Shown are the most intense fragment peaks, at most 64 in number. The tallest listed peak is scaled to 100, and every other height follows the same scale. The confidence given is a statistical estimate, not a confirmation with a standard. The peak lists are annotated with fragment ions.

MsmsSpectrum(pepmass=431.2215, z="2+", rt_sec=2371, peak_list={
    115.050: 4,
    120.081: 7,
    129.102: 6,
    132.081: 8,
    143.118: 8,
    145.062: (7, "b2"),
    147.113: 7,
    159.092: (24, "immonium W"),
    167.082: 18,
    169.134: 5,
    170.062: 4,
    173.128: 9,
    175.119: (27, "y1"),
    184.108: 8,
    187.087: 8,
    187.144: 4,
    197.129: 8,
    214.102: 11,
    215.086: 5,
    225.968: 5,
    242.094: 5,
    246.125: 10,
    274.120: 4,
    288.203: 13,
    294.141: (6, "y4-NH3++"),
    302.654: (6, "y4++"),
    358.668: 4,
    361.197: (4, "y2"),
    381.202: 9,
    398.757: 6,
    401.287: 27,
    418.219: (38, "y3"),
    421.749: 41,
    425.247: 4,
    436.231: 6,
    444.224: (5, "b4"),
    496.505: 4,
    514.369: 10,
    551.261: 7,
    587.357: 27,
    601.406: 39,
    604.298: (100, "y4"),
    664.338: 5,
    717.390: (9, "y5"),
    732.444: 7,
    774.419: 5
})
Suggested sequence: SGIWGWR (high, 99%)
Modifications: none
Elemental formula: C41H56N12O9
Mass error: -1.0 ppm
Share of listed intensity explained: 39%
Cleavages seen: 5 of 6
Measured neutral mass: 860.428 Da

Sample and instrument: Derived from Scophthalmus maximus. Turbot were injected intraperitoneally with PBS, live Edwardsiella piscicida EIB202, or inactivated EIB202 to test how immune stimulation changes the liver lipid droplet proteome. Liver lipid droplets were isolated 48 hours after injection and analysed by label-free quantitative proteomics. The sample: material: liver lipid droplets; time: 48 hours post-injection; treatment: PBS injection (control). Digestion protease: trypsin. MS/MS on Q Exactive HF, fragmentation by HCD.